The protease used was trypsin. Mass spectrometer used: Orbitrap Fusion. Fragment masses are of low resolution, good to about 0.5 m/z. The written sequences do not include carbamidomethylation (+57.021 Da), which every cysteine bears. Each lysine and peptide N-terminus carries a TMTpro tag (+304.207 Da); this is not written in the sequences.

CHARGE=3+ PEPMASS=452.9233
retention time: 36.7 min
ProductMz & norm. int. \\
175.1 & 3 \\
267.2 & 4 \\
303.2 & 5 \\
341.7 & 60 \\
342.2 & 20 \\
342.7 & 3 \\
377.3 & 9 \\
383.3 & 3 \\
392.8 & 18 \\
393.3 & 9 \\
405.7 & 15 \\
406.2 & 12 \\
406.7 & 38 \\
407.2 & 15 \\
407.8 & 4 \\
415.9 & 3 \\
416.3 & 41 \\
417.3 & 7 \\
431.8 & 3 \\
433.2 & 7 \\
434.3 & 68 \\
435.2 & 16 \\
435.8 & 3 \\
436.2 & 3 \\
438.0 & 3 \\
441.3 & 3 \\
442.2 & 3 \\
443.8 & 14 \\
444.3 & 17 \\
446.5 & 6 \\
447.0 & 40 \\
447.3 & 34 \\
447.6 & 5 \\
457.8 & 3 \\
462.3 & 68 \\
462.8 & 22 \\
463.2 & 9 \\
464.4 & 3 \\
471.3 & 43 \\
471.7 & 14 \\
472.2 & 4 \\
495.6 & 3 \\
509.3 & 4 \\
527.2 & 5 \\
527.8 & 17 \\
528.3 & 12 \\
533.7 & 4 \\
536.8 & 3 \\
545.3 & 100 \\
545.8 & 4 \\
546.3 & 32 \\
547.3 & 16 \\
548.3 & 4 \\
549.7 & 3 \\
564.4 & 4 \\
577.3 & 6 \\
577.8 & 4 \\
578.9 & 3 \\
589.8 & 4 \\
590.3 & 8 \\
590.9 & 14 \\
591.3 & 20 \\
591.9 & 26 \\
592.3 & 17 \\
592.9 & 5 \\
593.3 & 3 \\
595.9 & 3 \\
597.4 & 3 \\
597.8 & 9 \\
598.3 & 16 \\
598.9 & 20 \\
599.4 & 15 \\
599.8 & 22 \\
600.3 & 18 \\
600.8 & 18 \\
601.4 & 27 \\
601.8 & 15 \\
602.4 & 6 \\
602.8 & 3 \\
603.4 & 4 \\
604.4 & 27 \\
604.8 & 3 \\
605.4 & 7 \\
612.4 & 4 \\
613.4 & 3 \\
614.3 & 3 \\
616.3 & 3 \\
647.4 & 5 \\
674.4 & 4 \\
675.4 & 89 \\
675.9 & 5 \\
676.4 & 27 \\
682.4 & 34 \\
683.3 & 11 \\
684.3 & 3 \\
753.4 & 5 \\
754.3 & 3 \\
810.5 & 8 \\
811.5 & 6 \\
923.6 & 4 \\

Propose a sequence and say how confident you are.
EIGAHELQR
Probability correct: 0.99
Could also be: -

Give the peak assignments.
175.1: y1, 303.2: y2, 416.3: y3, 545.3: y4, 682.4: y5, 341.7: y5²⁺, 753.4: y6, 377.3: y6²⁺, 810.5: y7, 405.7: y7²⁺, 462.3: y8²⁺, 434.3: b1, 604.4: b3, 675.4: b4, 406.7: b5²⁺, 471.3: b6²⁺, 527.8: b7²⁺, 591.9: b8²⁺, 447.0: p-H2O³⁺, 417.3: y3+i, 435.2: b1+i, 683.3: y5+i, 754.3: y6+i